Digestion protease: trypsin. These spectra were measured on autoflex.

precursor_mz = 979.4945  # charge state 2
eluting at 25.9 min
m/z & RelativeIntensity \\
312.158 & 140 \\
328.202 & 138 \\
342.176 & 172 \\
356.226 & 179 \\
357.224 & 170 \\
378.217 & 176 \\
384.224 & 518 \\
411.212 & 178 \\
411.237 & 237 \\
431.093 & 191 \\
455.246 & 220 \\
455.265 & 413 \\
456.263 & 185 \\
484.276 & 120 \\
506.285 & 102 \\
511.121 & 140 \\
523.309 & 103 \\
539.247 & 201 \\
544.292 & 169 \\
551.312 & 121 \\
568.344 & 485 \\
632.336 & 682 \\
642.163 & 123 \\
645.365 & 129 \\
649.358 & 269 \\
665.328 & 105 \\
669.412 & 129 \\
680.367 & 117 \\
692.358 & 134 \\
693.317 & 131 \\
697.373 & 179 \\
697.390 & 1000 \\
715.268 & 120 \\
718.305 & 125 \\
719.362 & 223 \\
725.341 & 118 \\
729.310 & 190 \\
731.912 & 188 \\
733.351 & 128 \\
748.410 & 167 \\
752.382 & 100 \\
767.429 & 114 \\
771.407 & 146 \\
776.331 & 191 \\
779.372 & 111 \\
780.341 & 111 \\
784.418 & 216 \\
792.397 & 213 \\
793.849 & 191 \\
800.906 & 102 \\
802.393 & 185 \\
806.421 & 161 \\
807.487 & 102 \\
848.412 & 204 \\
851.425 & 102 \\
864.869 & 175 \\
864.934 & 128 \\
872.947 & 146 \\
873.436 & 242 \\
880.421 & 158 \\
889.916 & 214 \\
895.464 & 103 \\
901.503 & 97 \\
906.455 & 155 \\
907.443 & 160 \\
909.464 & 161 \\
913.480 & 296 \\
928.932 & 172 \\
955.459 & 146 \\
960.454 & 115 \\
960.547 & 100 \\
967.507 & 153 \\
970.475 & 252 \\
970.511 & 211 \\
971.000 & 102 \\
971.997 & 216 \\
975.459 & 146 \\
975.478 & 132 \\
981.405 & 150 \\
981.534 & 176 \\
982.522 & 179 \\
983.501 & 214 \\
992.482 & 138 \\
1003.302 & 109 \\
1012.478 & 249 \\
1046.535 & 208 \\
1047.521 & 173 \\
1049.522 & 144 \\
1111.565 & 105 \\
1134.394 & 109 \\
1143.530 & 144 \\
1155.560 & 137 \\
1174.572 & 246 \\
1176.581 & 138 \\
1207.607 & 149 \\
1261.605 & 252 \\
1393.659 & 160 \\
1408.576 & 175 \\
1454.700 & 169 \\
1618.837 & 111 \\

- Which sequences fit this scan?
  AAAQLLQ(+0.98)SQAQQSGAQQTK
Est. probability: 0.99
Competing matches: none close

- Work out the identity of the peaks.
  342.176	b4
384.224	AAQL internal
455.265	b5
484.276	QLLQ(+0.98) internal
551.312	b6-NH3
568.344	b6
632.336	y6
680.367	b7-NH3
697.390	b7
719.362	y7
752.382	y14(2+)
784.418	b8
872.947	y16(2+)
895.464	b9-NH3
970.511	parent-H2O(2+)
971.000	parent-NH3(2+)
975.478	y9
983.501	b10
1046.535	y10
1111.565	b11
1174.572	y11
1261.605	y12
1454.700	b15

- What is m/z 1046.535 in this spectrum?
  At m/z 1046.535 the ion is y10, which denotes the last 10 residues (AQQSGAQQTK), charge 1+.

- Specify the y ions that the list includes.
  y6, y7, y9, y10, y11, y12, y14 and y16.

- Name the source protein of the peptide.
  Septin-11 (SEPTIN11, Q9NVA2), residues 400 to 418.